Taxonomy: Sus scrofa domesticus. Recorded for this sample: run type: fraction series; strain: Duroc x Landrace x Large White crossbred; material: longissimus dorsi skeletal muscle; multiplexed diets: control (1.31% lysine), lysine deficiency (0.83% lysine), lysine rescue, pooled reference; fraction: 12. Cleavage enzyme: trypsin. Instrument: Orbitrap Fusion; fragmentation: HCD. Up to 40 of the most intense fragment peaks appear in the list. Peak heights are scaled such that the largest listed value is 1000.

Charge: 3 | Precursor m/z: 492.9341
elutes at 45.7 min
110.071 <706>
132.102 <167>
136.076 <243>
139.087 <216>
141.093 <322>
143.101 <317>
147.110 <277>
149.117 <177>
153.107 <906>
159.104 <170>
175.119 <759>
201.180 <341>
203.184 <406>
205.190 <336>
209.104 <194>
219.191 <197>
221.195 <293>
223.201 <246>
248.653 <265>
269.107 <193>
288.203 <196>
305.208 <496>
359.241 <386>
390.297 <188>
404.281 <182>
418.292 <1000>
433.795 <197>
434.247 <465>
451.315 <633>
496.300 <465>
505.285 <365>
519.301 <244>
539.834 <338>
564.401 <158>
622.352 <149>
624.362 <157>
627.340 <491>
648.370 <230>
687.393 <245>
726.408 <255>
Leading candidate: (+304.21)-IM(+15.99)GEVMHALR
Match probability: 99%
Next best: none
PTMs: an iTRAQ 8-plex tag on the N-terminus and oxidation on M2 | Chemical formula: C56[13C]7H109N18[15N]O17S2 | Error: -6.1 ppm | Explained intensity: 36% | Order not shown by the fragments: M2-G3
Ions assigned: {"110.071": "immonium H", "175.119": "y_1", "248.653": "y_4^2", "288.203": "y_2", "359.241": "y_3", "418.292": "b_1", "496.300": "y_4", "622.352": "b_3", "627.340": "y_5", "687.393": "b_4-CH4SO", "726.408": "y_6"}